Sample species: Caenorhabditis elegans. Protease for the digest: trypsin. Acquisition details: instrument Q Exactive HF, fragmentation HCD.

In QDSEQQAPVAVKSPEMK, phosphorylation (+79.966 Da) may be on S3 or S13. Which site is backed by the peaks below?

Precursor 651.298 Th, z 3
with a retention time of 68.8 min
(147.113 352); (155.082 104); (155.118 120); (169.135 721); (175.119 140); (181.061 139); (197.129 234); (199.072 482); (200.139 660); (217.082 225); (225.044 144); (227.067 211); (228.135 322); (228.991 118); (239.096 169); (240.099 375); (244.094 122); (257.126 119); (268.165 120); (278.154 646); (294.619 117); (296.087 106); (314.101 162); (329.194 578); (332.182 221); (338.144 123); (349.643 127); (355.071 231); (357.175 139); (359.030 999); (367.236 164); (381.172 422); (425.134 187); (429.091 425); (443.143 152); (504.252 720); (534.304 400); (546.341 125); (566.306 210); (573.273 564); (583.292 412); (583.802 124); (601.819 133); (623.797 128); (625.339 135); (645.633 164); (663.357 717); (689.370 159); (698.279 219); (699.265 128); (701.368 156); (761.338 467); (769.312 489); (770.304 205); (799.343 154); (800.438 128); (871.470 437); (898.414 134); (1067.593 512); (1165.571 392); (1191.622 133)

A fit to y10(2+) at 583.292, y6 at 799.343 and y10 at 1165.571 is obtained with S13 and not with S3. Assigned site S13: QDSEQQAPVAVKS[+79.9663]PEMK.

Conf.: almost certain, 99%
Assigned peaks: 147.113 [y1], 278.154 [y2], 504.252 [y4], 799.343 [y6], 898.414 [y7], 1165.571 [y10], 583.292 [y10(2+)], 244.094 [b2], 573.273 [y5-H3PO4], 701.368 [y6-H3PO4], 800.438 [y7-H3PO4], 871.470 [y8-H3PO4], 1067.593 [y10-H3PO4], 534.304 [y10-H3PO4(2+)], 227.067 [b2-NH3], 314.101 [b3-NH3], 443.143 [b4-NH3], 698.279 [b6-H2O], 699.265 [b6-NH3], 769.312 [b7-H2O], 770.304 [b7-NH3], 645.633 [prec-NH3(3+)], 268.165 [internal APV], 367.236 [internal PVAV]